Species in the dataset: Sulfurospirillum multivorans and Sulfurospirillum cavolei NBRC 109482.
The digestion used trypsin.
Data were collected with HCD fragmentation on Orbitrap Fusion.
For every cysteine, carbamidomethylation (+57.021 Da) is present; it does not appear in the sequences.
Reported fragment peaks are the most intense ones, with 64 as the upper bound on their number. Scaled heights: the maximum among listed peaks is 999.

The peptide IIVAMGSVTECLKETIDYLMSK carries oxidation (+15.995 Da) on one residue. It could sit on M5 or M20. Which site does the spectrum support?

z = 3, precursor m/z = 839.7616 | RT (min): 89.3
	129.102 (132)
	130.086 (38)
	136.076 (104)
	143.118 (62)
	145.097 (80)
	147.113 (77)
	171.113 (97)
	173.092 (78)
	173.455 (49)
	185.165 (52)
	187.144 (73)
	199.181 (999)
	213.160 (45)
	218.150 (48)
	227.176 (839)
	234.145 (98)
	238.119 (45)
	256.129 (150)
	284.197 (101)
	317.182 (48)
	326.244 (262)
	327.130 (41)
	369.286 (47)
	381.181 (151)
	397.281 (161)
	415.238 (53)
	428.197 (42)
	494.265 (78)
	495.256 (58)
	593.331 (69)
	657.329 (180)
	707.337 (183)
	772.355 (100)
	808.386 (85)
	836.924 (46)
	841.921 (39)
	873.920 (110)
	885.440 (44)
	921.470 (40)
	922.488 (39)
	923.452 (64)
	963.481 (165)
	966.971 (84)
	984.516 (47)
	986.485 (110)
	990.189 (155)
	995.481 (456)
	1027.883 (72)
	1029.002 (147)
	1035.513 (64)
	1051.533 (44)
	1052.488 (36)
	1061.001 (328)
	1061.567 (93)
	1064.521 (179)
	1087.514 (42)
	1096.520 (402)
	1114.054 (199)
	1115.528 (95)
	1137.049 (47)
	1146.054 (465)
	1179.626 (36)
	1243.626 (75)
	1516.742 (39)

The modification is located at M20, i.e. IIVAMGSVTECLKETIDYLM(+15.99)SK. The modification must be on M20, not on M5, to fit y3 at 381.181, y5 at 657.329 and y17 2+ at 995.481.

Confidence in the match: confident, 99%
Ion assignments:
129.102: y1-H2O
130.086: y1-NH3
136.076: immonium Y
143.118: VA-CO internal
147.113: y1
171.113: VA internal
185.165: IV-CO internal
199.181: a2
213.160: IV internal
227.176: b2
234.145: y2
284.197: IVA internal
317.182: y3-CH4SO
326.244: b3
369.286: a4
381.181: y3
397.281: b4
415.238: IVAM internal
494.265: y4
593.331: y5-CH4SO
657.329: y5
772.355: y6
841.921: y14-CH4SO 2+
873.920: y14 2+
885.440: y7
922.488: y8-CH4SO
923.452: y15 2+
963.481: y17-CH4SO 2+
966.971: y16 2+
986.485: y8
995.481: y17 2+
1029.002: y18-CH4SO 2+
1051.533: y9-CH4SO
1052.488: y18-NH3 2+
1061.001: y18 2+
1064.521: y19-CH4SO 2+
1087.514: y19-H2O 2+
1096.520: y19 2+
1114.054: y20-CH4SO 2+
1115.528: y9
1137.049: y20-H2O 2+
1146.054: y20 2+
1179.626: y10-CH4SO
1243.626: y10
1516.742: y12